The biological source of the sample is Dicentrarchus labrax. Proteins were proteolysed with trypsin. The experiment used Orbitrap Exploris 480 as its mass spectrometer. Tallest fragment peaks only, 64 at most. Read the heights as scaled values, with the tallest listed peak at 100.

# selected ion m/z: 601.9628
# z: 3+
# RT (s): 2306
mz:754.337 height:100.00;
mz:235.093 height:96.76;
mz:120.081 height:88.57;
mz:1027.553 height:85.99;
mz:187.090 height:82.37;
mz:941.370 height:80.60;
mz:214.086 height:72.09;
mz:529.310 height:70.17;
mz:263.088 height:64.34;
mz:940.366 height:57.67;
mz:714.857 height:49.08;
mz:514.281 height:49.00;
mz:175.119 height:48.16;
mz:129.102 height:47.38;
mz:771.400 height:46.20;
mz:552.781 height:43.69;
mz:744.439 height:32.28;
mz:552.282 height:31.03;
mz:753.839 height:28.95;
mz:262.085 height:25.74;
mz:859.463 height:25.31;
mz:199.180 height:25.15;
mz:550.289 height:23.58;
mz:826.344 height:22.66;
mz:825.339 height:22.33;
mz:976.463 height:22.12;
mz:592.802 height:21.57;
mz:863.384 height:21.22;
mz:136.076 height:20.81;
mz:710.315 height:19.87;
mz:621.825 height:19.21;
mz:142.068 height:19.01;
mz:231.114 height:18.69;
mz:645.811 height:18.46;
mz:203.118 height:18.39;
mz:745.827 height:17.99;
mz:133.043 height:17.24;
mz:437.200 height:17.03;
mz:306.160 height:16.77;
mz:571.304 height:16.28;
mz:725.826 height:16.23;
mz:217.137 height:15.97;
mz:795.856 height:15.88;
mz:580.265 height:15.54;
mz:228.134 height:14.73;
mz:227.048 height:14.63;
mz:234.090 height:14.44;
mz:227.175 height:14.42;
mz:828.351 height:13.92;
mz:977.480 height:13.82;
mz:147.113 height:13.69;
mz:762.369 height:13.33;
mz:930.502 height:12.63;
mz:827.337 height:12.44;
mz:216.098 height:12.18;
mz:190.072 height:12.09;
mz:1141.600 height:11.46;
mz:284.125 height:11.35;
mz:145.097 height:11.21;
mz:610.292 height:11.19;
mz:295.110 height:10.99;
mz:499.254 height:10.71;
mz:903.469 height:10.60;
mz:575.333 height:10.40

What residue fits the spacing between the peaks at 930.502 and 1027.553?
The separation is 97.051, consistent with proline (P) at residue mass 97.053.

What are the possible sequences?
MMLGETNPADSKPGSIR - near certain, 99%

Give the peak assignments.
y1 +R 175.119; y5 529.310; y7 +SK 744.439; y8 +D 859.463; y9 +A 930.502; y10 +P 1027.553; y10++ 514.281; y11 +N 1141.600; y11++ 571.304; y12++ +T 621.825; y14++ +GE 714.857; y15++ +L 771.400; b2 +MM 263.088; a2 235.093; int(PAD) 284.125; int(PADSK) 499.254

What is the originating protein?
Nucleoside diphosphate kinase B (LOC127374644, A0A8C4HBL2), residues 86 to 102.